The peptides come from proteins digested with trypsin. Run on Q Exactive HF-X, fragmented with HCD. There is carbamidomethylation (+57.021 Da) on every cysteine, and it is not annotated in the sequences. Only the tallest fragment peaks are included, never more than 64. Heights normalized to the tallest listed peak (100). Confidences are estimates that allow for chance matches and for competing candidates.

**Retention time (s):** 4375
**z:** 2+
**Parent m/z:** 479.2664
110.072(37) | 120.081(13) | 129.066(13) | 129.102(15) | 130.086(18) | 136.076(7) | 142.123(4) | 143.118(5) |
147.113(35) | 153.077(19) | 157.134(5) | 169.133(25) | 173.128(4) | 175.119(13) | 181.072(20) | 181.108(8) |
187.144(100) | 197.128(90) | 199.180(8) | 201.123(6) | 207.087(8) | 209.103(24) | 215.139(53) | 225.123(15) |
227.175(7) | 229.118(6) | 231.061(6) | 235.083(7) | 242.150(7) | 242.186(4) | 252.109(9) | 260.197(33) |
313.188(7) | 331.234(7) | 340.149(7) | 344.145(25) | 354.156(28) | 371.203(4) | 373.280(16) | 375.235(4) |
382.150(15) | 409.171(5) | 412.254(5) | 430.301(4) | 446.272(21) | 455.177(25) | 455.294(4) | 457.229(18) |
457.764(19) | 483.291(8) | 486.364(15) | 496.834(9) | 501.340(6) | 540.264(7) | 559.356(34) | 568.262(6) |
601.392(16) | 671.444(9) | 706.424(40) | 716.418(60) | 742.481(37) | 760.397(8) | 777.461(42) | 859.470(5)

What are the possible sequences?
(carb)-HAFLASLR (85%); anything else (15%)

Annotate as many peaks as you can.
777.461: y7, 706.424: y6, 110.072: imm(H), 559.356: y5, 446.272: y4, 181.072: b1, 153.077: a1, 120.081: imm(F), 175.119: y1, 252.109: b2, 375.235: y3

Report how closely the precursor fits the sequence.
Referenced to the computed m/z of 479.2669, the error is -1.0 ppm.

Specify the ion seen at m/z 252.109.
m/z 252.109 is b2: the first 2 residues (HA), charge 1+.

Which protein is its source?
Malic enzyme (A0A0F7SWB5), residues 106 to 113.

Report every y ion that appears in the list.
y1, y3, y4, y5, y6 and y7.